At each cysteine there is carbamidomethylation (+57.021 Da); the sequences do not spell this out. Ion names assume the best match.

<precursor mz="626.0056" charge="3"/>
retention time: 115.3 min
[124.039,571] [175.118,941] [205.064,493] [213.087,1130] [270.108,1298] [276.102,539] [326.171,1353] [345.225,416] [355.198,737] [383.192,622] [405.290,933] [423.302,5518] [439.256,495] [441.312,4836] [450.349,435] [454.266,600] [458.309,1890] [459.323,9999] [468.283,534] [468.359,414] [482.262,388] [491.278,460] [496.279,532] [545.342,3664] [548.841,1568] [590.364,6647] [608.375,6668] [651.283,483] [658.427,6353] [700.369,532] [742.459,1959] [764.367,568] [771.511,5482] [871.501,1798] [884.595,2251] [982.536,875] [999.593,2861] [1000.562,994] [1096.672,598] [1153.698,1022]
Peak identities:
| m/z | ion |
|---|---|
| 175.118 | y1 |
| 458.309 | y4 |
| 742.459 | y7 |
| 871.501 | y8 |
| 205.064 | b2 |
| 276.102 | b3 |
| 651.283 | b6 |
| 764.367 | b7 |
| 982.536 | y9-NH3 |
| 491.278 | y9-H2O(2+) |
| 700.369 | b7-CH4SO |
Best match: GM(ox)AFLDLIQEGNLGLIR (0.90)
Modified residues: oxidation on M2
Molecular formula: C83H138N22O25S
Calculated monoisotopic mass: 1874.9924 Da
Precursor error: +1.4 ppm
Matched intensity: 13%
Protein's organism: Mycobacterium tuberculosis
Precursor neutral mass: 1874.995 Da
Order taken from the database: G1-M2, F4-D6, I8-Q9, G11-L13, G14-I16
Another precursor seems to contribute: VGPDLLLSLVAR [z=2] - y3 345.225, b5 482.262, y5 545.342, y6 658.427, y7 771.511, y8 884.595, y10 1096.672, y11 1153.698

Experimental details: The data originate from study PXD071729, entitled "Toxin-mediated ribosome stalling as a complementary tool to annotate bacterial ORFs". Organism: Mycobacterium tuberculosis H37Rv. Digestion enzyme: trypsin. Acquired on Orbitrap Eclipse.